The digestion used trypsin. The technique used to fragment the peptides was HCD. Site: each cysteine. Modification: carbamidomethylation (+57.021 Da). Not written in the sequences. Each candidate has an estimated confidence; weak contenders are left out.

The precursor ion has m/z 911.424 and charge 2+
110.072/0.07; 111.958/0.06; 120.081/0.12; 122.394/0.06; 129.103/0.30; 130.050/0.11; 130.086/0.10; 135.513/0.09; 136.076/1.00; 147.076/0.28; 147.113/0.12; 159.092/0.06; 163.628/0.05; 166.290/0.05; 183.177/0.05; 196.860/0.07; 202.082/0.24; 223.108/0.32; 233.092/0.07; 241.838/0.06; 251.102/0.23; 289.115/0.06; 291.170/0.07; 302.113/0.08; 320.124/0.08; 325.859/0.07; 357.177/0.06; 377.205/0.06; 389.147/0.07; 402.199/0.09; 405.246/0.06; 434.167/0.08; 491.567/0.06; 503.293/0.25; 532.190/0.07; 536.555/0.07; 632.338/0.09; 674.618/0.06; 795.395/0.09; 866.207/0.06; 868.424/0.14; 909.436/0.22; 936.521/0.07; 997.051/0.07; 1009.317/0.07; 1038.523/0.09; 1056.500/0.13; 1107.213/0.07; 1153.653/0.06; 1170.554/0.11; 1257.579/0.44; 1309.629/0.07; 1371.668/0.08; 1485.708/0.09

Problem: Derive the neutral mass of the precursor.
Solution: A neutral mass of 1820.833 Da follows from (m/z − 1.00728) × 2.

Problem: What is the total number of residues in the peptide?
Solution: The peptide is 15 residues long.

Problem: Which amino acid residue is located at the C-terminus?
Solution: Q (glutamine).

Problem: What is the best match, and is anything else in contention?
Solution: YSSNLSNFNYERSLQ, high, 99%

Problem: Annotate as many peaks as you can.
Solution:
120.081 immonium F
130.050 y1-NH3
136.076 immonium Y
147.076 y1
202.082 internal SN
223.108 a2
233.092 b2-H2O
251.102 b2
289.115 internal SSN
320.124 b3-H2O
402.199 internal SSNL
434.167 b4-H2O
503.293 y4
632.338 y5
795.395 y6
909.436 y7
1056.500 y8
1170.554 y9
1257.579 y10

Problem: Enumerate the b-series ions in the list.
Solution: b2.

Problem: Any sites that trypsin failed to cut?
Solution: 1 found, after R12.

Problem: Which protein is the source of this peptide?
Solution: Apoptosis inhibitor 5 (Api5, O35841), residues 488 to 502.